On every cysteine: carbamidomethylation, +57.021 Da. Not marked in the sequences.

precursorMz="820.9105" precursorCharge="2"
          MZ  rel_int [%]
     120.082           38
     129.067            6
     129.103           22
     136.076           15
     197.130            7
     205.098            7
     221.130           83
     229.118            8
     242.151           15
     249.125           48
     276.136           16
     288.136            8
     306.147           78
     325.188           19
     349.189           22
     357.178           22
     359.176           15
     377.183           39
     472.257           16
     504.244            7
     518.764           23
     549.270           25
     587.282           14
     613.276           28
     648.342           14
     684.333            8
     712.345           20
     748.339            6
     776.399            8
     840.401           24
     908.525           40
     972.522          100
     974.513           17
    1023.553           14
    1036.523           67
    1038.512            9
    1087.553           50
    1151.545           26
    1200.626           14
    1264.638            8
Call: TFGALDPVQVTM[Oxidation]M[Oxidation]AK 0.99
Modified residues: oxidation on M12 and oxidation on M13
Calculated mass: 1639.7950 Da
Stretches of unproven order: T1-F2, P7-V8, T11-K15
Assigned peaks:
972.522 → y9-CH4SO
221.130 → a2
306.147 → b3
1036.523 → y9
1087.553 → y10-CH4SO
249.125 → b2
377.183 → b4
120.082 → immonium F
613.276 → y5
1151.545 → y10
549.270 → y5-CH4SO
840.401 → y7
518.764 → y9^2+
129.103 → y1-H2O
349.189 → a4
357.178 → internal GALD
712.345 → y6
325.188 → internal PVQ
276.136 → internal FGA
472.257 → b5-H2O
359.176 → b4-H2O
242.151 → internal GAL
587.282 → b6-H2O
648.342 → y6-CH4SO
1264.638 → y11
288.136 → b3-H2O
776.399 → y7-CH4SO
229.118 → internal LD
684.333 → b7-H2O
197.130 → internal PV
205.098 → internal FG
129.067 → internal GA

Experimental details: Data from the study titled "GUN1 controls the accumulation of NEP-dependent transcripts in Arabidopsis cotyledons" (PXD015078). Taxonomy: Arabidopsis thaliana. Sample details: strain: Col-0; genotype: wild type; material: seedlings (cotyledons); treatment: lincomycin; time: 6 days after sowing; extract: soluble protein fraction. The digest was prepared with trypsin. The instrument used was Q Exactive.